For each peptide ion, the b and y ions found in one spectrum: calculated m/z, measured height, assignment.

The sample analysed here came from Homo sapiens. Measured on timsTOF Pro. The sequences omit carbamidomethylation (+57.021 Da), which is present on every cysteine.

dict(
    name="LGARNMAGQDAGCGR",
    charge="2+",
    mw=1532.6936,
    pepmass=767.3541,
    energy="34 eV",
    peaks={520.230: (82, "y5"), 635.257: (100, "y6"), 771.393: (80, "b8"), 1014.479: (92, "b10"), 1359.589: (74, "b14")}
)

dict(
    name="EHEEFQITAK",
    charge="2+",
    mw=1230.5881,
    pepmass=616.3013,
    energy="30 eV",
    peaks={218.150: (100, "y2"), 396.151: (72, "b3"), 525.194: (93, "b4"), 672.262: (8, "b5"), 707.409: (31, "y6"), 800.321: (64, "b6"), 836.451: (89, "y7"), 965.494: (53, "y8"), 1085.490: (36, "b9")}
)

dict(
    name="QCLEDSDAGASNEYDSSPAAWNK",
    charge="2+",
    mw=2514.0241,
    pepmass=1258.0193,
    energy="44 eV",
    peaks={402.181: (53, "b3"), 447.235: (57, "y3"), 518.272: (46, "y4"), 531.223: (100, "b4"), 646.250: (42, "b5"), 686.362: (57, "y6"), 733.282: (37, "b6"), 773.394: (55, "y7"), 848.309: (59, "b7"), 860.426: (39, "y8"), 919.346: (48, "b8"), 975.453: (52, "y9"), 1138.516: (27, "y10"), 1468.634: (29, "y13"), 1596.693: (57, "y15")}
)

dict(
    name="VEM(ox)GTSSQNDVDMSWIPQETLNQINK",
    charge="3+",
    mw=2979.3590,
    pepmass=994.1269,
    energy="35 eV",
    peaks={534.223: (49, "b5"), 592.817: (80, "y10^2+"), 616.341: (44, "y5"), 621.255: (100, "b6"), 649.359: (57, "y11^2+"), 729.425: (29, "y6"), 742.399: (61, "y12^2+"), 785.915: (70, "y13^2+"), 836.345: (73, "b8"), 959.516: (47, "y8"), 1164.484: (59, "b11"), 1184.627: (67, "y10"), 1279.511: (36, "b12"), 1297.711: (17, "y11")}
)

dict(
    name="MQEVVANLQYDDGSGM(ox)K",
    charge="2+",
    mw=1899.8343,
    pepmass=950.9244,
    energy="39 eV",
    peaks={260.106: (52, "b2"), 351.170: (46, "y3"), 389.149: (100, "b3"), 488.217: (54, "b4"), 495.223: (71, "y5"), 587.286: (36, "b5"), 610.250: (20, "y6"), 658.323: (40, "b6"), 725.277: (46, "y7"), 772.366: (45, "b7"), 885.450: (14, "b8"), 888.340: (27, "y8"), 1013.508: (5, "b9"), 1016.399: (40, "y9"), 1129.483: (44, "y10"), 1176.572: (21, "b10"), 1314.563: (5, "y12"), 1463.647: (19, "b13")}
)

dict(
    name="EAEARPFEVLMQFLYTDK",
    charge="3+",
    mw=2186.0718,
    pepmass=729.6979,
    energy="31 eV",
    peaks={526.251: (63, "y4"), 914.462: (66, "y7"), 930.432: (53, "b8"), 994.003: (100, "y16^2+"), 1045.502: (96, "y8"), 1142.584: (29, "b10")}
)

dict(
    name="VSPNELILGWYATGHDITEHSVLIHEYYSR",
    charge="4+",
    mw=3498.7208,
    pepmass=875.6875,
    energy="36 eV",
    peaks={427.693: (67, "y6^2+"), 484.235: (39, "y7^2+"), 527.246: (54, "b5"), 540.777: (64, "y8^2+"), 588.278: (39, "y4"), 640.330: (34, "b6"), 717.320: (53, "y5"), 753.414: (38, "b7"), 766.878: (73, "y12^2+"), 854.379: (45, "y6"), 873.944: (43, "y14^2+"), 923.520: (26, "b9"), 967.463: (100, "y7"), 1028.498: (57, "y17^2+"), 1114.540: (63, "y19^2+"), 1196.072: (53, "y20^2+"), 1317.622: (41, "y22^2+")}
)

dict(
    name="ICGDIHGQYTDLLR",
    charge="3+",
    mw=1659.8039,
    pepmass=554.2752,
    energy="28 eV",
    peaks={274.122: (51, "b2"), 309.184: (20, "y5^2+"), 331.143: (21, "b3"), 348.660: (57, "b6^2+"), 401.287: (47, "y3"), 446.170: (25, "b4"), 516.314: (73, "y4"), 551.786: (100, "y9^2+"), 559.254: (43, "b5"), 608.328: (85, "y10^2+"), 617.362: (40, "y5"), 630.769: (29, "b11^2+"), 665.841: (65, "y11^2+"), 694.352: (33, "y12^2+"), 696.313: (25, "b6"), 774.367: (74, "y13^2+"), 780.425: (40, "y6"), 881.393: (29, "b8"), 908.484: (10, "y7"), 965.505: (38, "y8"), 1102.564: (3, "y9"), 1215.648: (7, "y10")}
)

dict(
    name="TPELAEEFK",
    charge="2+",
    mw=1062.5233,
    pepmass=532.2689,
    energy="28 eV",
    peaks={294.181: (34, "y2"), 328.150: (28, "b3"), 423.224: (38, "y3"), 441.234: (16, "b4"), 552.266: (34, "y4"), 623.304: (100, "y5"), 641.314: (23, "b6"), 736.388: (22, "y6"), 770.357: (34, "b7"), 865.430: (31, "y7"), 962.483: (18, "y8")}
)

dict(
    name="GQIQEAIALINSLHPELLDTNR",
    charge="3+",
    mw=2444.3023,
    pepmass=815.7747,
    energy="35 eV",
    peaks={427.230: (46, "b4"), 556.273: (68, "b5"), 627.310: (15, "b6"), 704.863: (86, "y12^2+"), 740.394: (56, "b7"), 761.405: (86, "y13^2+"), 817.947: (71, "y14^2+"), 853.465: (65, "y15^2+"), 910.007: (45, "y16^2+"), 945.526: (46, "y17^2+"), 1010.047: (100, "y18^2+"), 1074.076: (34, "y19^2+"), 1094.559: (35, "y9")}
)

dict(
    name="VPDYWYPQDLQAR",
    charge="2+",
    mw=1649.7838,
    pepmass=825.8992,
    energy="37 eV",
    peaks={312.155: (100, "b3"), 475.219: (53, "b4"), 487.299: (85, "y4"), 661.298: (61, "b5"), 827.437: (62, "y7"), 990.500: (55, "y8"), 1176.580: (40, "y9")}
)

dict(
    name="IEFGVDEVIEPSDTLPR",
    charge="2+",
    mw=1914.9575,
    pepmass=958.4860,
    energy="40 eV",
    peaks={243.134: (63, "b2"), 272.172: (35, "y2"), 385.256: (26, "y3"), 390.202: (26, "b3"), 447.224: (32, "b4"), 486.303: (29, "y4"), 546.292: (45, "b5"), 601.330: (18, "y5"), 661.319: (29, "b6"), 785.415: (100, "y7"), 790.362: (60, "b7"), 889.430: (41, "b8"), 914.458: (38, "y8"), 1002.514: (16, "b9"), 1027.542: (42, "y9"), 1126.610: (23, "y10"), 1131.557: (15, "b10"), 1255.653: (15, "y11"), 1315.642: (5, "b12"), 1370.680: (19, "y12"), 1469.748: (16, "y13"), 1531.716: (23, "b14")}
)

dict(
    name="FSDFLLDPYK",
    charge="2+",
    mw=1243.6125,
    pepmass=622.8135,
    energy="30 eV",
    peaks={310.176: (77, "y2"), 350.135: (100, "b3"), 407.229: (61, "y3"), 497.203: (59, "b4"), 522.256: (35, "y4"), 635.340: (60, "y5"), 748.424: (52, "y6"), 838.398: (47, "b7"), 895.492: (41, "y7"), 935.451: (32, "b8"), 1010.519: (32, "y8"), 1097.551: (36, "y9")}
)

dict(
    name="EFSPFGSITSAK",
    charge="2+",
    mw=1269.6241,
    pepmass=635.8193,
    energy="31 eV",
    peaks={277.118: (100, "b2"), 305.182: (75, "y3"), 364.150: (58, "b3"), 406.230: (69, "y4"), 519.314: (72, "y5"), 606.346: (70, "y6"), 663.367: (58, "y7"), 810.436: (53, "y8"), 865.409: (54, "b8"), 907.488: (88, "y9"), 994.520: (96, "y10"), 1053.489: (40, "b10")}
)